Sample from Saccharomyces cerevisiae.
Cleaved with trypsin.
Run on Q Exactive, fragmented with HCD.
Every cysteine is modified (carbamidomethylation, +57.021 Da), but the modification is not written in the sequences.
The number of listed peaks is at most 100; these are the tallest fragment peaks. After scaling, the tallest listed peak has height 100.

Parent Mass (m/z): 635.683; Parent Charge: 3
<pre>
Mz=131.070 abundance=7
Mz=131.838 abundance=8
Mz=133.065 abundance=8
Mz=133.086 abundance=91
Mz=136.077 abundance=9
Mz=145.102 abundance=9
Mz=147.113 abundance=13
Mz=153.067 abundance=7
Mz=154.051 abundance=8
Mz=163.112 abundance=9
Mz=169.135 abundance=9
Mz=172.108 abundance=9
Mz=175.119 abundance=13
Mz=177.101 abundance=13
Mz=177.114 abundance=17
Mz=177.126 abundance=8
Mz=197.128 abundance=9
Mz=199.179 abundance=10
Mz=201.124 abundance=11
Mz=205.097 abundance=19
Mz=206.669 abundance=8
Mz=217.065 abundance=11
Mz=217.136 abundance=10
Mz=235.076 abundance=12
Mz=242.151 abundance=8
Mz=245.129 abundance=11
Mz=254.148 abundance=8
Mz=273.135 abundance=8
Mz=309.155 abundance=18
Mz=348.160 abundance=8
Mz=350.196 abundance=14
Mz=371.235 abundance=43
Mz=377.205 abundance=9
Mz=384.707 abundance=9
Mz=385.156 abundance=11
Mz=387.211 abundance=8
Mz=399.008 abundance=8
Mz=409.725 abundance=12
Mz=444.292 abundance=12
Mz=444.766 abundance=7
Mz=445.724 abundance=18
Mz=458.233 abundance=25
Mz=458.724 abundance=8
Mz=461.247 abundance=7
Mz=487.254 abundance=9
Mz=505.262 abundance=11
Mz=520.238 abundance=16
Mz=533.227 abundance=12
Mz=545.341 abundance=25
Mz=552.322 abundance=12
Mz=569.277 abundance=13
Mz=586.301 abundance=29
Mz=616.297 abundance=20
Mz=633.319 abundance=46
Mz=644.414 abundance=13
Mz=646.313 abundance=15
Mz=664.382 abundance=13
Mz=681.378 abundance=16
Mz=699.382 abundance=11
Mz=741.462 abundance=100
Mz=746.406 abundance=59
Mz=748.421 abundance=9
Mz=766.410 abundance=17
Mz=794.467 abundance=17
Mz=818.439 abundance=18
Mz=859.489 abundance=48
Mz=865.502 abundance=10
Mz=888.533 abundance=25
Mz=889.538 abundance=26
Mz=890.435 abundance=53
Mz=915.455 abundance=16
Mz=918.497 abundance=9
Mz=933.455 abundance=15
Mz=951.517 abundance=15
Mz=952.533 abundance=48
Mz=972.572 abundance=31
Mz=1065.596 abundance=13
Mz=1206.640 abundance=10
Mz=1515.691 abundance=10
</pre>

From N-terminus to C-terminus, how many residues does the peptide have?
17 residues.

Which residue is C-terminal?
Residue: lysine (K).

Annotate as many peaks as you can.
147.113,y1
377.205,y3
505.262,y4
633.319,y5
746.406,y6
859.489,y7
972.572,y8
1206.640,y10
586.301,b6
699.382,b7
933.455,b9
487.254,y4-H2O
616.297,y5-NH3
385.156,b4-NH3
569.277,b6-NH3
681.378,b7-H2O
172.108,a2
348.160,LSM[+15.9949] internal

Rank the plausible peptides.
- QAAMIALSM[+15.9949]ILIQQTEK (90%)

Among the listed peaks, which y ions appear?
y1, y3, y4, y5, y6, y7, y8 and y10.

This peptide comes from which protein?
26S proteasome regulatory subunit RPN2 (RPN2, P32565), residues 654 to 670.